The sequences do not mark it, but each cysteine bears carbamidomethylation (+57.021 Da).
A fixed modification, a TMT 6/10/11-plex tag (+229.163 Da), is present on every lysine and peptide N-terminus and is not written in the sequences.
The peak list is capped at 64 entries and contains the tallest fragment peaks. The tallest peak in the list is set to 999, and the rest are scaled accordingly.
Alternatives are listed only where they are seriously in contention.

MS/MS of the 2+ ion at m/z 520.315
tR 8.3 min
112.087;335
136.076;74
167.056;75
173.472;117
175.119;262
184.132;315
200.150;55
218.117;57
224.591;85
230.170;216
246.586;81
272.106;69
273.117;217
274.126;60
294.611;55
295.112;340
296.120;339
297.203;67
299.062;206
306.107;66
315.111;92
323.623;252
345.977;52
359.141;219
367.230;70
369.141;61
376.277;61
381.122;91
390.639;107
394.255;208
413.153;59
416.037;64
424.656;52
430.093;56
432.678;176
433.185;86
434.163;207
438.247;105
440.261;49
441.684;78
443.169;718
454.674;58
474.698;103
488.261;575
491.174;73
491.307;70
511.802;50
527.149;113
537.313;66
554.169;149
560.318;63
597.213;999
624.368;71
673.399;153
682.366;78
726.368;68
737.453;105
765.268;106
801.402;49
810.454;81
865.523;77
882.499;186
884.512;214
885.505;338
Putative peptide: HLSGLQR 85% or anything else 15%
PTMs: only the fixed ones
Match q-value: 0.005
Residues the ladder does not order: S3-G4
Assignments: 112.087 [imm. R-NH3] | 175.119 [y1] | 230.170 [tag ion] | 367.230 [b1] | 511.802 [p-NH3(2+)] | 560.318 [y5] | 624.368 [b4] | 673.399 [y6] | 737.453 [b5] | 865.523 [b6]

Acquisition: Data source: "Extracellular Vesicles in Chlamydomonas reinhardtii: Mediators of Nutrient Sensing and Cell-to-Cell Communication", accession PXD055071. The material is from Chlamydomonas reinhardtii. Conditions of this sample: material: extracellular vesicles from culture medium. The proteins underwent trypsin digestion. How were the spectra acquired? On Orbitrap Fusion, using HCD.